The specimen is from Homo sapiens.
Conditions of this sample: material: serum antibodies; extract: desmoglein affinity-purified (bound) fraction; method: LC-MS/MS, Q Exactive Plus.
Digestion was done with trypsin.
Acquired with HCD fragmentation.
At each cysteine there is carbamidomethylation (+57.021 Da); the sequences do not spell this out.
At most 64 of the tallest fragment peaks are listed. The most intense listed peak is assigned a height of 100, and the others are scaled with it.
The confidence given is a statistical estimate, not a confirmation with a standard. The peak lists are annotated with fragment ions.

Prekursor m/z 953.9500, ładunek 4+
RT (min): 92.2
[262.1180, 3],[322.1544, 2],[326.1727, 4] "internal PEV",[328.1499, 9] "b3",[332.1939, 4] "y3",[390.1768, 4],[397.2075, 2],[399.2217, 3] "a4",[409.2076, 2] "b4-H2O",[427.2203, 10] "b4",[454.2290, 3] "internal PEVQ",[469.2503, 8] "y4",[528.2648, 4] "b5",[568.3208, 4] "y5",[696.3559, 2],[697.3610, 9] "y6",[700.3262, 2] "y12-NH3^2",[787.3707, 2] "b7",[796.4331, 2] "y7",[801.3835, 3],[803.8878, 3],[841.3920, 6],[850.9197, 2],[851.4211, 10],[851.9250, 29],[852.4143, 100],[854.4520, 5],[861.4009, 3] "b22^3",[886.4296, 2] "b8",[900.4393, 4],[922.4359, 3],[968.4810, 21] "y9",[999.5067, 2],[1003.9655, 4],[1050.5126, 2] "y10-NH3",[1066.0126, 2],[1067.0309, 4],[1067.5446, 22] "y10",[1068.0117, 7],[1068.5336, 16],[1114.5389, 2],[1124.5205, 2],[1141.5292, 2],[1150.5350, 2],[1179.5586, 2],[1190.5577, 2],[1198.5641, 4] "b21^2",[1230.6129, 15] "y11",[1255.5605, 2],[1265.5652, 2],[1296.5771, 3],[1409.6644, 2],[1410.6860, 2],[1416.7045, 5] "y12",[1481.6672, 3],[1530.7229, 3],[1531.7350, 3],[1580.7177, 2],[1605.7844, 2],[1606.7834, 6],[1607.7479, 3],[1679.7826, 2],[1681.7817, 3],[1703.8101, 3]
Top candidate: TPEVTCVVVDVSHEDPEVQFKWYVDGVEVHNAK selected as M+1
Est. probability: 60%
Not ruled out: TPEVTCVVVDVSHEDPEVQ[+0.9840]FKWYVDGVEVHNAK (25%)
Precursor neutral mass: 3811.771 Da (M+1 peak)